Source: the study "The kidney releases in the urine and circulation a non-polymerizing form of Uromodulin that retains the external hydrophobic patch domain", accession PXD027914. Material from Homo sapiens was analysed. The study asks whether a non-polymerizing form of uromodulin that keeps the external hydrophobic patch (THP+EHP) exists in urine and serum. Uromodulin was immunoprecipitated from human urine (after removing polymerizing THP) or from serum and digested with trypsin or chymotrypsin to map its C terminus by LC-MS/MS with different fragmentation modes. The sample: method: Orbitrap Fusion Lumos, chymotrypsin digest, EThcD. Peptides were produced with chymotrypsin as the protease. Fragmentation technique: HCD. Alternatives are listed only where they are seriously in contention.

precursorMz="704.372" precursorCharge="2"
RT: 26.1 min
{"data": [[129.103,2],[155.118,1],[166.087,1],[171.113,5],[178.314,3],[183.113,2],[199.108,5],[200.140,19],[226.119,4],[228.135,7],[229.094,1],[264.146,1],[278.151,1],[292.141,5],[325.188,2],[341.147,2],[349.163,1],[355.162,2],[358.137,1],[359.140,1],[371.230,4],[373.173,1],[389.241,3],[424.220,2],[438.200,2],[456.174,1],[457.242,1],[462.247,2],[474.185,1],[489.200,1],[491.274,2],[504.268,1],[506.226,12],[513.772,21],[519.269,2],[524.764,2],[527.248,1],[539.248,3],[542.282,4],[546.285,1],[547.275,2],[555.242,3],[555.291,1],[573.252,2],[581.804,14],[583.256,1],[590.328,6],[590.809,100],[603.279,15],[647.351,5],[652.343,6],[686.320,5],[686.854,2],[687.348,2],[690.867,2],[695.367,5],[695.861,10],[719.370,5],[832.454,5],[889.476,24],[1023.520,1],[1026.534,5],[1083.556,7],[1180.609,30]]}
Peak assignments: 590.328 is y6 | 719.370 is y7 +E | 832.454 is y8 +L | 889.476 is y9 +G | 1026.534 is y10 +H | 513.772 is y10^2+ | 1083.556 is y11 +G | 542.282 is y11^2+ | 1180.609 is y12 +P | 590.809 is y12^2+ | 647.351 is y13^2+ +L | 228.135 is b2 +NL | 325.188 is b3 +P | 519.269 is b5 +GH | 581.804 is y12-H2O^2+ | 200.140 is a2 | 491.274 is a5 | 695.367 is p-H2O^2+ | 695.861 is p-NH3^2+ | 171.113 is int. GL | 292.141 is int. PGH | 349.163 is int. PGHG | 462.247 is int. PGHGL
Proposed peptide: NLPGHGLETRVGSA
Reliability: firm
Competing matches: -
Molecular formula: C59H98N20O20 | Share of listed intensity explained: 72% | Bond coverage: 8 of 13 | Stretches of unproven order: T9-A14